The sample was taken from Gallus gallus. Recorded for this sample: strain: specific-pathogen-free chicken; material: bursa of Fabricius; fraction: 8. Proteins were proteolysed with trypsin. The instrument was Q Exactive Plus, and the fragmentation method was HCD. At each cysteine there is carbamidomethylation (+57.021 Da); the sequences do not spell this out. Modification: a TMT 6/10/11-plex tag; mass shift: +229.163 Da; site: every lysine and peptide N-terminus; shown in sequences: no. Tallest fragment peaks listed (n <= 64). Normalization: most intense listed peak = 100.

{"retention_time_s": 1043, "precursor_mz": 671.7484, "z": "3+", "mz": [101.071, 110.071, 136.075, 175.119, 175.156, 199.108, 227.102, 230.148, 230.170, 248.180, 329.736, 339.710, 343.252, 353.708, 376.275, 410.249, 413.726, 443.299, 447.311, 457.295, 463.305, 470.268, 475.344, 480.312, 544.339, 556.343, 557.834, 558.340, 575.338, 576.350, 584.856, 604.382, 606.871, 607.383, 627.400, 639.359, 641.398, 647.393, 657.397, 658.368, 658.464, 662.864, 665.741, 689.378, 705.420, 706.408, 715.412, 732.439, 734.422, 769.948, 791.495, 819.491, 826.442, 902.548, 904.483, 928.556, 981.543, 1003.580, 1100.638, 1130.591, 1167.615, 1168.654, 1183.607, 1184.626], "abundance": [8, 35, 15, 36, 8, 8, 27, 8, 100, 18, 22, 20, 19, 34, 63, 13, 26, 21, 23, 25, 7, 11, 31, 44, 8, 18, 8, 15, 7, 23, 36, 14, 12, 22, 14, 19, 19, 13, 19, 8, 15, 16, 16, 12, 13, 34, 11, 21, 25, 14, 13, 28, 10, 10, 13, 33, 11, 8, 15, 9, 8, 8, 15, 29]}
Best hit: AKPGTPTGIQEVK - very strong
Error: -0.2 ppm
Cleavages seen: 9 of 12
Protein's organism: Gallus gallus
Fragment ions: y1+ 376.275, y2+ 475.344, y3+ 604.382, y4+ 732.439, y6+ 902.548, y7+ 1003.580, y8+ 1100.638, b2+ 658.464, b2++ 329.736, b5++ 457.295, b7++ 556.343, b8++ 584.856, b9++ 641.398, b10++ 705.420, b11++ 769.948, b12++ 819.491, y4-NH3+ 715.412, b8-NH3++ 576.350, prec-H2O+++ 665.741, immonium Q 101.071, cleaved tag 230.170